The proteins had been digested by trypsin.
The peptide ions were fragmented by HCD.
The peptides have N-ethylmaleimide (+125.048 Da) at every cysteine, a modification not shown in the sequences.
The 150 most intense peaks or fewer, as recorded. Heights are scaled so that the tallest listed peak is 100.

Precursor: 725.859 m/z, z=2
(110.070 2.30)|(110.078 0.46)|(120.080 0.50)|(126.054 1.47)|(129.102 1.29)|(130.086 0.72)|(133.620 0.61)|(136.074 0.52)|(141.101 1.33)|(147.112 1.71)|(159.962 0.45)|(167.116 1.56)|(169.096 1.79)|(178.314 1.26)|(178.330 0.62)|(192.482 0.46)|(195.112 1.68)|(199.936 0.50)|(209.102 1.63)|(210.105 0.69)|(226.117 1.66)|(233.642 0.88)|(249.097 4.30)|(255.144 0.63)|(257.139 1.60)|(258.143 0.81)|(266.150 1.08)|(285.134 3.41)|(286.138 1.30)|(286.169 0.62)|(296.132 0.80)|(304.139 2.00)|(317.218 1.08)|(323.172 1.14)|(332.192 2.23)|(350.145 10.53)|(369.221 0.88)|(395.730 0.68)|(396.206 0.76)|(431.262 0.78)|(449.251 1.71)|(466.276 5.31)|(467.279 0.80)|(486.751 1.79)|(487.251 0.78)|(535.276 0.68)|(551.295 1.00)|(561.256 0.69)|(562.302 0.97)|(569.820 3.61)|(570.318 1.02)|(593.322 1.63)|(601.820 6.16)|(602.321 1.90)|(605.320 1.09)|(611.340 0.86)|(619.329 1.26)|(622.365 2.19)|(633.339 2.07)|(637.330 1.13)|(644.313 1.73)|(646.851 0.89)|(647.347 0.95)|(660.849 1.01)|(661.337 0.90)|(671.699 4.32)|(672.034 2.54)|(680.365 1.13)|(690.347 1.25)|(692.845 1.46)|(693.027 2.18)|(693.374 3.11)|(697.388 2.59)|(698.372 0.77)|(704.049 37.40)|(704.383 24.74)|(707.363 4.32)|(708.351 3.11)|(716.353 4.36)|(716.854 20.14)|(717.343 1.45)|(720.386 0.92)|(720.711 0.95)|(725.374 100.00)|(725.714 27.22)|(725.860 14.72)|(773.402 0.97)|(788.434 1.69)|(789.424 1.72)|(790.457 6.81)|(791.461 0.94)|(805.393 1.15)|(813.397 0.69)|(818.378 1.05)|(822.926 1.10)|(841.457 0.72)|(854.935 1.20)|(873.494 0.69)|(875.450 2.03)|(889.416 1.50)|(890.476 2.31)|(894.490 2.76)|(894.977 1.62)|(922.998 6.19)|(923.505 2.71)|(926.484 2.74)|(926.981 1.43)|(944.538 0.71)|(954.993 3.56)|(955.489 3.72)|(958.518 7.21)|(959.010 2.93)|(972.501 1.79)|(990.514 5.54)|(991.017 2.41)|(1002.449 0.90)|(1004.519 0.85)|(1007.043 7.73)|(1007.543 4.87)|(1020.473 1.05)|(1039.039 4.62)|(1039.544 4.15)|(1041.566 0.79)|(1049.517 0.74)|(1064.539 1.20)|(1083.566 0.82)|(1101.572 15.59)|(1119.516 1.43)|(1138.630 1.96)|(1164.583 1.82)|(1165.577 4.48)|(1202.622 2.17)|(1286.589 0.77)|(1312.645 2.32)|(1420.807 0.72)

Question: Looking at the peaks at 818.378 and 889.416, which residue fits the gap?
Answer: A gap of 71.038 fits alanine (A), residue mass 71.037.

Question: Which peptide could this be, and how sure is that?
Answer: [Gln->pyro-Glu]-QHTPNTGVAMVGQK
Confidence: 99%

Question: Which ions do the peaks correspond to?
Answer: p-H2O++ (716.854) | y11 (1101.572) | p++ (725.860) | b3 (350.145) | y12++ (601.820) | b2 (249.097) | y9 (890.476) | imm H (110.070) | y3 (332.192) | y12 (1202.622) | y6 (633.339) | y12++ 13C (602.321) | y8 (789.424) | y1 (147.112) | b9 (889.416) | p-NH3++ (717.343) | b11 (1119.516) | y1-H2O (129.102) | b10 (1020.473) | b8 (818.378) | y11++ (551.295) | y5 (562.302) | y13-H2O++ (661.337) | b10-H2O (1002.449) | y10 (1004.519) | y11-H2O (1083.566) | internal-TGV (258.143) | y4 (431.262) | b13-H2O (1286.589) | y1-NH3 (130.086)

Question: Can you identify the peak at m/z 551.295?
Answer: The peak at m/z 551.295 comes from y11++, that is, the last 11 residues (PNTGVAMVGQK), charge 2+.

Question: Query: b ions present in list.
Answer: b2, b3, b8, b9, b10 and b11.